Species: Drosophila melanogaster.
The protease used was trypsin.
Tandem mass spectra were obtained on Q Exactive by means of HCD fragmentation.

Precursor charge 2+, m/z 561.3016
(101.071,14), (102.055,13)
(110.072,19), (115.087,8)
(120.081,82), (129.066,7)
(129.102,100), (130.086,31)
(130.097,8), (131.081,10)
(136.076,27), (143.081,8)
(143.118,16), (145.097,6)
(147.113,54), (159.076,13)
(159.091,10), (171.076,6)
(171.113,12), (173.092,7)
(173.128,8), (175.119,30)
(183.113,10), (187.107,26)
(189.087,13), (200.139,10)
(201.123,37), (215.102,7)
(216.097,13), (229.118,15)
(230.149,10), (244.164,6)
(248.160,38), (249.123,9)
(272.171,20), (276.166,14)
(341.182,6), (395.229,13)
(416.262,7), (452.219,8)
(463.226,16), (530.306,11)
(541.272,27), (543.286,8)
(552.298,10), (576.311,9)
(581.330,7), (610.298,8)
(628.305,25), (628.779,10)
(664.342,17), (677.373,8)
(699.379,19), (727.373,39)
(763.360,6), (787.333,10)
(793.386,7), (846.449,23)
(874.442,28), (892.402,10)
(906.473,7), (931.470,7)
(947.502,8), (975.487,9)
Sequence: RTPADSVFTK
Assignment confidence: 0.99
Modified residues: none
Molecular formula: C49H80N14O16
Calculated monoisotopic mass: 1120.5877 Da
Explained intensity: 48%
Backbone bonds with an ion: 5 of 9
Measured neutral mass: 1120.589 Da
Identified fragments: imm. F (120.081), y1-H2O (129.102), y1-NH3 (130.086), y1 (147.113), y2-H2O (230.149), y2 (248.160), y3 (395.229), b5 (541.272), p-H2O^2+ (552.298), y5 (581.330), b6-H2O (610.298), b6 (628.305), a7 (699.379), b7 (727.373), a8 (846.449), b8 (874.442), b9 (975.487)